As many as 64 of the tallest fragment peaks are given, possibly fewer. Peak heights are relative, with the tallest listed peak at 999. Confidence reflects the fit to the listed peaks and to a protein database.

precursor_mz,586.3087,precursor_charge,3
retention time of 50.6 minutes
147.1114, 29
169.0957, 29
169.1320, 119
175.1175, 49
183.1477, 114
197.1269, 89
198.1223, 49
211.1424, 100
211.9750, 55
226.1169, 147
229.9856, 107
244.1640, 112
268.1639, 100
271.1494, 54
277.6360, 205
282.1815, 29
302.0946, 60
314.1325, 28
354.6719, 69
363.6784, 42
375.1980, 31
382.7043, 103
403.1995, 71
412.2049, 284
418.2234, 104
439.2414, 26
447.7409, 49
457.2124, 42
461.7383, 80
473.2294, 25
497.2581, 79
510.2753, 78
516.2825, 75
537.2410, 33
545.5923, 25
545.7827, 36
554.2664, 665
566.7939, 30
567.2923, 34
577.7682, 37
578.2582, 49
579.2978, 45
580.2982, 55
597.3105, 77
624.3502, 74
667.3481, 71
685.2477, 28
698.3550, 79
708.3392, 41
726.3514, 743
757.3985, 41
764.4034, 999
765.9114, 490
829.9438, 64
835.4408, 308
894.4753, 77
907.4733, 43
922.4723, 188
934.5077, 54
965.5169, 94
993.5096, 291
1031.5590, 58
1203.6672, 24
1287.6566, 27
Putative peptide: NRPAASEPVAPLPAND(-h2o)R
Estimated confidence: 85%
Modified residues: dehydration on D16
Molecular formula: C75H121N25O24
Calculated monoisotopic mass: 1755.9016 Da
Mass error: +1.5 ppm
Cleavages seen: 12 of 16
Residues whose order the peaks leave open: N1-R2, P3-A4, A14-D16
Peak labels:
ion	m/z
y1	175.12
y4	457.21
y5	554.27
y5++	277.64
y6	667.35
y7	764.40
y7++	382.70
y8	835.44
y8++	418.22
y9	934.51
y10	1031.56
y10++	516.28
b2	271.15
b4	439.24
b5	510.28
b6	597.31
b7	726.35
b7++	363.68
b8++	412.20
b9	922.47
b9++	461.74
b10	993.51
b10++	497.26
b11++	545.78
y5-NH3	537.24
b6-H2O	579.30
b7-H2O	708.34
b7-H2O++	354.67
b8-H2O++	403.20
a7	698.36
a9	894.48
a10	965.52
parent-H2O+++	580.30
int. PA	169.10
int. PV-CO	169.13
int. PL-CO	183.15
int. PV	197.13
int. PL	211.14
int. PVA	268.16
int. APL	282.18
int. SEP	314.13

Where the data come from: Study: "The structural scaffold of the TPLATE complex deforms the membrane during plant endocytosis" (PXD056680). Sample origin: Arabidopsis thaliana. Peptides were generated by digestion with trypsin.